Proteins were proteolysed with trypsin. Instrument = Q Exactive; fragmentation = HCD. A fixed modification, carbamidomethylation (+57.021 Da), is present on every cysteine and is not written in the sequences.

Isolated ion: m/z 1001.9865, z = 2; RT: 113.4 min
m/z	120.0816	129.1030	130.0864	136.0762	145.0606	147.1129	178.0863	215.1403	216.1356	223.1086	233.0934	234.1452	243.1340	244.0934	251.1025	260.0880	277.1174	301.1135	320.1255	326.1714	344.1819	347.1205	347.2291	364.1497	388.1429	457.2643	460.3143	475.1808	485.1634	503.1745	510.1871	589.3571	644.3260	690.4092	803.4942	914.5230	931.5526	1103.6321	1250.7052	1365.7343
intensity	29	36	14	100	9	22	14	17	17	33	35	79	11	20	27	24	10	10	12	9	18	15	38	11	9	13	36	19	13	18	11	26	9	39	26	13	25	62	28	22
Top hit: YSSGDQDFTAQLTELISK
Chance of being right: 99%
Molecular formula: C87H135N21O33
Calculated monoisotopic mass: 2001.9531 Da
Precursor error: +2.7 ppm
Cleavages seen: 13 of 17
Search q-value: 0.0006
Assigned peaks:
imm. F: 120.08
y1-H2O+: 129.10
y1-NH3+: 130.09
imm. Y: 136.08
int SG: 145.06
y1+: 147.11
int LT: 215.14
y2-H2O+: 216.14
a2+: 223.11
b2-H2O+: 233.09
y2+: 234.15
int EL: 243.13
int DQ: 244.09
b2+: 251.10
int SGD: 260.09
int GDQ: 301.11
b3-H2O+: 320.13
int LTE-H2O: 326.17
int LTE: 344.18
int SSGD: 347.12
y3+: 347.23
int DFT: 364.15
int LTEL: 457.26
y4+: 460.31
b5+: 510.19
y5+: 589.36
y6+: 690.41
y7+: 803.49
y8-NH3+: 914.52
y8+: 931.55
y10+: 1103.63
y11+: 1250.71
y12+: 1365.73